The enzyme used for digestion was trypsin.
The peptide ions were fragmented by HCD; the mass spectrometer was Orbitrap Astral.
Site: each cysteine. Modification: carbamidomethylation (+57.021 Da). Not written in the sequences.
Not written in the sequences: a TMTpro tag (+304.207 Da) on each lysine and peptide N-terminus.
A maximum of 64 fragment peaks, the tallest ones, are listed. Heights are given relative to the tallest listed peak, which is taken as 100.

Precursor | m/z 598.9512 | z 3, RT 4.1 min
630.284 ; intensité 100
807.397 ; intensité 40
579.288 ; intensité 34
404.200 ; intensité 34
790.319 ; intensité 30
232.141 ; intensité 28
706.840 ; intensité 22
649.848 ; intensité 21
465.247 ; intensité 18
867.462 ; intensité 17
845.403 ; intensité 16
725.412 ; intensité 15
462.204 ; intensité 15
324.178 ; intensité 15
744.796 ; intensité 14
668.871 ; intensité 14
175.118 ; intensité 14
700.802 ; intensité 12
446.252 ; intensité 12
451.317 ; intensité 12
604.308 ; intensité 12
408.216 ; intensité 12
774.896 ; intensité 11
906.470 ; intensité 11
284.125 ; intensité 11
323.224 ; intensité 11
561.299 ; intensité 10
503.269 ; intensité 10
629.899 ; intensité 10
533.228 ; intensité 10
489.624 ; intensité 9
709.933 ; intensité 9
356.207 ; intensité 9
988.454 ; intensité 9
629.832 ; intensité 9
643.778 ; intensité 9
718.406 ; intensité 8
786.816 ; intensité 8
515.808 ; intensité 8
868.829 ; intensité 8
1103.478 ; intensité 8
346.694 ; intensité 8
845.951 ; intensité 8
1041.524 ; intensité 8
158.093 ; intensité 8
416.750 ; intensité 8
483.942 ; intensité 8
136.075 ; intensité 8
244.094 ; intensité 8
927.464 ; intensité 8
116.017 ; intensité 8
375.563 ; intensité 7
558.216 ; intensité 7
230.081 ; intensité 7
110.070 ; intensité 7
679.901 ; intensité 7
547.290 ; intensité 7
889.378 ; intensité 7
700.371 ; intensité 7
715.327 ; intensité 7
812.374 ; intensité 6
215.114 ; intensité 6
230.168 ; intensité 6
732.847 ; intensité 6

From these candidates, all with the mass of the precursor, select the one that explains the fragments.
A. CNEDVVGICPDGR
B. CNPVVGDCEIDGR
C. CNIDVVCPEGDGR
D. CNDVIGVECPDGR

Chosen: C (CNIDVVCPEGDGR). b and y ion matches: 4 for A, 4 for B, 12 for C and 6 for D.

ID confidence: very strong, 99%
Peaks accounted for: 175.118 = y1, 232.141 = y2, 533.228 = y5, 630.284 = y6, 790.319 = y7, 889.378 = y8, 988.454 = y9, 1103.478 = y10, 465.247 = b1, 579.288 = b2, 807.397 = b4, 906.470 = b5, 158.093 = y1-NH3, 215.114 = y2-NH3, 284.125 = PEG internal